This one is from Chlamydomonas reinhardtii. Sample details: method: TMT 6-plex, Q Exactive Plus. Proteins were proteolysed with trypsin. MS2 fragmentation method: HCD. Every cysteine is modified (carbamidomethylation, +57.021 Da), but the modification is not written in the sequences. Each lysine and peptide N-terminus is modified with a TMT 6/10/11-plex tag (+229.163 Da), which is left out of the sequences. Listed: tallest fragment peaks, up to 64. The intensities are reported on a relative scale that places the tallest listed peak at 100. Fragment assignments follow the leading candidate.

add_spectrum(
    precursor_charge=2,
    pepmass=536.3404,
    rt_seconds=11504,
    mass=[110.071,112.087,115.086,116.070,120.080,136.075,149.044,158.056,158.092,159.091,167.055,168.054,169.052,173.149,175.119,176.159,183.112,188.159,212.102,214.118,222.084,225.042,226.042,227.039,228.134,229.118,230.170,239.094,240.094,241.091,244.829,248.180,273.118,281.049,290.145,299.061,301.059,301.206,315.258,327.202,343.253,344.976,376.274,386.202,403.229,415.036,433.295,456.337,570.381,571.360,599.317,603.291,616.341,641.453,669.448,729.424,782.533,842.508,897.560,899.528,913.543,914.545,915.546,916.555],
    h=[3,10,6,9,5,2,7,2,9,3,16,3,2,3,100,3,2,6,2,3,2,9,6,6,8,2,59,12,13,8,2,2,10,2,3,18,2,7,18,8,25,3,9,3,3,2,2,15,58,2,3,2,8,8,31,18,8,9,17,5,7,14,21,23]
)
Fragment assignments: R-17 immonium at 112.087; y1-17 at 158.092; y1 at 175.119; internal NV at 214.118; internal LN at 228.134; internal LD at 229.118; intact tag at 230.170; y2-17 at 273.118; y2 at 290.145; a1 at 315.258; internal LNV at 327.202; b1 at 343.253; y3-17 at 386.202; y3 at 403.229; b2 at 456.337; b3 at 570.381; y5-17 at 599.317; y5 at 616.341; a4 at 641.453; b4 at 669.448; y6 at 729.424; b5 at 782.533; b6 at 897.560
Top hit: ILNVLDR, probability 99%
Modified residues: only the fixed ones; Formula: C45[13C]4H87N12[15N]O13; Monoisotopic mass: 1070.6651 Da; Mass error: +1.1 ppm; Explained intensity: 62%; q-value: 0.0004; Taxon: Chlamydomonas reinhardtii; Order not fixed by the main ion series: none